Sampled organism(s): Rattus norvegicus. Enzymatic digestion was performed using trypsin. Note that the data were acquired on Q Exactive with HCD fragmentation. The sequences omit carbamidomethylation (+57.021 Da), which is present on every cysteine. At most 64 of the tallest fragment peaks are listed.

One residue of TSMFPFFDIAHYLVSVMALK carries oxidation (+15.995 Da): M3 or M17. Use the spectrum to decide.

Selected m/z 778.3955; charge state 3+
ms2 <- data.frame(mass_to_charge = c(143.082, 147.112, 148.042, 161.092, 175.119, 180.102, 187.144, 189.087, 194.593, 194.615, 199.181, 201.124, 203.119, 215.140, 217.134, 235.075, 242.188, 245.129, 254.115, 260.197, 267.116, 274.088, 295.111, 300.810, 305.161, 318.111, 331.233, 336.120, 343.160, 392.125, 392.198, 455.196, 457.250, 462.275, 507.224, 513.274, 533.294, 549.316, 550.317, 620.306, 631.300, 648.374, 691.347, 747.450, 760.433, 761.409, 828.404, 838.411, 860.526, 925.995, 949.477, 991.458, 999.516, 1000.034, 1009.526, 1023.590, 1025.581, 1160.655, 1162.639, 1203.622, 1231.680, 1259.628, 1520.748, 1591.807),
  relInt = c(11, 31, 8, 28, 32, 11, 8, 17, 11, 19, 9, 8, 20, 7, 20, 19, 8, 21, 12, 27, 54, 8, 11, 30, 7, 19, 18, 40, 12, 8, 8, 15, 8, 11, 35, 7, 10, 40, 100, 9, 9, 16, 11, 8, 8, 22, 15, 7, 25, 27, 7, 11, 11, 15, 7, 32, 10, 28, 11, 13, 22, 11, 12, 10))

Modified at M3: TSM[+15.9949]FPFFDIAHYLVSVMALK. The fragment evidence, b3 at 336.120, y9 at 1023.590 and y10 at 1160.655, agrees with M3 but not with M17.

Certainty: firm
Matched peaks: 147.112 is y1, 161.092 is a2, 189.087 is b2, 242.188 is y2-18, 260.197 is y2, 318.111 is b3-18, 331.233 is y3, 336.120 is b3, 392.198 is internal FPF, 462.275 is y4, 507.224 is internal PFFD, 620.306 is internal PFFDI, 648.374 is y6, 691.347 is internal PFFDIA, 747.450 is y7, 860.526 is y8, 925.995 is y16(2+), 999.516 is y17(2+), 1023.590 is y9, 1160.655 is y10, 1231.680 is y11